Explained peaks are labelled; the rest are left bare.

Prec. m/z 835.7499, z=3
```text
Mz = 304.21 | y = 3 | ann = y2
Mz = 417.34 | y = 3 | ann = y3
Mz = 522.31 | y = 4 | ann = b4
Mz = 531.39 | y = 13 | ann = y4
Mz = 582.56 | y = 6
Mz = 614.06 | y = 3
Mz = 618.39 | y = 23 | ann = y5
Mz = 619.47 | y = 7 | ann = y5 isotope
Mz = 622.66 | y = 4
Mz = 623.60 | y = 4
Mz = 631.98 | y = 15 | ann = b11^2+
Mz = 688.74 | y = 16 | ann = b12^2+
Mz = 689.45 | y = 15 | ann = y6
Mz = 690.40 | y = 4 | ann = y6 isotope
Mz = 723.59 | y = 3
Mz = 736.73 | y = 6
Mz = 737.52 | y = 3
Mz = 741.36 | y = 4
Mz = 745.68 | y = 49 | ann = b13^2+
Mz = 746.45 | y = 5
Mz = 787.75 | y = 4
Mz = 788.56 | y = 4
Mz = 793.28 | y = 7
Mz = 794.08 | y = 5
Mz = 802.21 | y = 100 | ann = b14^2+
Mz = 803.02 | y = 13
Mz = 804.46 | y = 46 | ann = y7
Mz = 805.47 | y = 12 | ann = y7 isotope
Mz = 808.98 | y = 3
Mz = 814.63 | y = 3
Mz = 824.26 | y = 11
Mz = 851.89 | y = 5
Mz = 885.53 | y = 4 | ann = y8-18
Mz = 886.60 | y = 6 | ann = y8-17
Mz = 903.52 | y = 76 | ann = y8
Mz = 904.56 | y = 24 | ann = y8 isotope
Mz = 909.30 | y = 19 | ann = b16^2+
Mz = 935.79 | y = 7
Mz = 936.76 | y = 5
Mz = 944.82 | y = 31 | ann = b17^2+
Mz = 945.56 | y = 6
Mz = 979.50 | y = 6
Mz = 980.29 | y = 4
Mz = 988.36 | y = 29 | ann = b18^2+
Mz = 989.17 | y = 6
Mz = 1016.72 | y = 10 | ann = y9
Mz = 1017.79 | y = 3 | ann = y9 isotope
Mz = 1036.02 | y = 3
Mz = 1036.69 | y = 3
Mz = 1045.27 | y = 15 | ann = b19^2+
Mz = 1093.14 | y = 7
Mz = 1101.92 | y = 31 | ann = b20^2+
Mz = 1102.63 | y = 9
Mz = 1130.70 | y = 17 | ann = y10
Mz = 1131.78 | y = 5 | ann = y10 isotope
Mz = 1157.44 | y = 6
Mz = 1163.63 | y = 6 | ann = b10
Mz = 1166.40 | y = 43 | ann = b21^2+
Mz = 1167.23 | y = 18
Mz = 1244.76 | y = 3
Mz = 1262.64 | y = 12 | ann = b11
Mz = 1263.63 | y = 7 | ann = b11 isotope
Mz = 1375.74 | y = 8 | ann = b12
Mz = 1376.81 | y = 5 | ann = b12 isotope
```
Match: NFM[+15.9949]LDDKPDAVINIVDASNIER [99%]
Error: +2.5 ppm; Bond coverage: 13 of 21; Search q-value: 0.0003; Precursor neutral mass: 2504.228 Da; Stretches of unproven order: N1-L4, D5-A10

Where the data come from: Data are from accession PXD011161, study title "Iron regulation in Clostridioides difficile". Source species: Clostridioides difficile 050-P50-2011. The sample: material: cells (cytoplasmic proteome); genotype: wild type; treatment: low iron; dose: 0.2 µM iron; time: exponential growth phase; medium: Clostridium difficile minimal medium (CDMM). The proteins were cleaved with trypsin. MS2 spectra: CID, acquired on LTQ Orbitrap Elite. The fragment scans are low resolution (about ±0.5 m/z).